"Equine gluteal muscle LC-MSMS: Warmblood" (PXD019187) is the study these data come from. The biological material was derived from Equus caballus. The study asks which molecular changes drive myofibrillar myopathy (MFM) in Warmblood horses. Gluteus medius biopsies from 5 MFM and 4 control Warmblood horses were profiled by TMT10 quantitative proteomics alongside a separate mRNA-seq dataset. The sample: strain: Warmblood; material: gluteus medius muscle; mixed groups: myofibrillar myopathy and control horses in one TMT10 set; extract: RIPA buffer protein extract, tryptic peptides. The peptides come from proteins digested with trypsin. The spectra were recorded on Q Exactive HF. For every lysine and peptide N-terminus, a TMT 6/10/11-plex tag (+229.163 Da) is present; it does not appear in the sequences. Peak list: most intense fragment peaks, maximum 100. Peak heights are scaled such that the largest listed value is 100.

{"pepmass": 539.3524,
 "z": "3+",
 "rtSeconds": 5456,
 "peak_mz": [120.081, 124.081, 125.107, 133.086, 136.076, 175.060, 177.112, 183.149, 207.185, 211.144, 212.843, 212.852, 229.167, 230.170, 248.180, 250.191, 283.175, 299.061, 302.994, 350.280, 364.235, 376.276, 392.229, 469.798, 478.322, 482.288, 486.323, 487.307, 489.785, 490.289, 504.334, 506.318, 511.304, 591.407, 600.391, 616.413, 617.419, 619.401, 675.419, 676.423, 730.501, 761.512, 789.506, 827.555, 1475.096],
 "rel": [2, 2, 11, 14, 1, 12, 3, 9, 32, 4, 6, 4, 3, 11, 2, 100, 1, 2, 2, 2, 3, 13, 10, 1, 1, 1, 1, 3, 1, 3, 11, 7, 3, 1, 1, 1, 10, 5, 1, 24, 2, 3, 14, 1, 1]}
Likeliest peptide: YILGLPILQK, almost certain
Modified residues: only the fixed ones
Elemental formula: C73[13C]8H136N14[15N]2O17
Monoisotopic mass: 1615.0478 Da
Precursor error: -7.7 ppm
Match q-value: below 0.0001
Labelled peaks:
m/z 136.076: immonium Y
m/z 230.170: whole tag
m/z 376.276: y1
m/z 478.322: a2
m/z 486.323: y2-18
m/z 487.307: y2-17
m/z 504.334: y2
m/z 506.318: b2
m/z 591.407: a3
m/z 600.391: y3-17
m/z 617.419: y3
m/z 619.401: b3
m/z 676.423: b4
m/z 730.501: y4
m/z 761.512: a5
m/z 789.506: b5
m/z 827.555: y5